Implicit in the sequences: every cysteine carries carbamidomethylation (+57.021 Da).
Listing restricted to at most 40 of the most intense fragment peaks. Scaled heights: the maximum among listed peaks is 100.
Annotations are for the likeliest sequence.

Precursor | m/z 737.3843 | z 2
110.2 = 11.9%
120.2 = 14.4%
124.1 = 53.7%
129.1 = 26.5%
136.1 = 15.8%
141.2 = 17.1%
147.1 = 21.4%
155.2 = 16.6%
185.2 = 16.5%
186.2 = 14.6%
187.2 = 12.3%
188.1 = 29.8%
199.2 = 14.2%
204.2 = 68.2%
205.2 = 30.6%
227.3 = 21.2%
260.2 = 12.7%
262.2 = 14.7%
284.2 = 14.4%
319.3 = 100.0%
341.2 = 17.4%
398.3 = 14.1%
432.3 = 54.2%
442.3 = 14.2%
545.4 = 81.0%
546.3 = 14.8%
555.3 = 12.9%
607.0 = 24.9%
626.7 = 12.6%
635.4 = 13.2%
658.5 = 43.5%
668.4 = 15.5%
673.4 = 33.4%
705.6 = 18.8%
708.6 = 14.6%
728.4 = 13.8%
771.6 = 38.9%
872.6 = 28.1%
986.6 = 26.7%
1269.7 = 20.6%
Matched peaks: 147.1 is y1 +K, 204.2 is y2 +G, 319.3 is y3 +D, 432.3 is y4 +I, 545.4 is y5 +L, 658.5 is y6 +I, 771.6 is y7 +L, 872.6 is y8 +T, 986.6 is y9 +N, 607.0 is y11^2 +PE, 1269.7 is y12 +G, 635.4 is y12^2, 262.2 is b3 +GM[Oxidation]G, 129.1 is y1-18, 188.1 is b2-17, 341.2 is b4-18, 728.4 is p-18^2, 546.3 is y5 isotope
First choice: GM[Oxidation]GPENTLILIDGK
Confidence in the match: 99%
Alternatives: none close
Modifications: oxidation on M2; Calculated mass: 1472.7545 Da; Intensity explained: 61%; Measured neutral mass: 1472.754 Da

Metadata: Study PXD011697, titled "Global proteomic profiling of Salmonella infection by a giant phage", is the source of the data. Experimental condition: organism: Salmonella enterica serovar Typhimurium; material: cells; medium: M9CA medium with glucose. The protein sample was treated with trypsin for digestion. Measurements were performed with Orbitrap Fusion Lumos as the instrument. Fragments were measured at unit resolution, so match them within 0.5 m/z.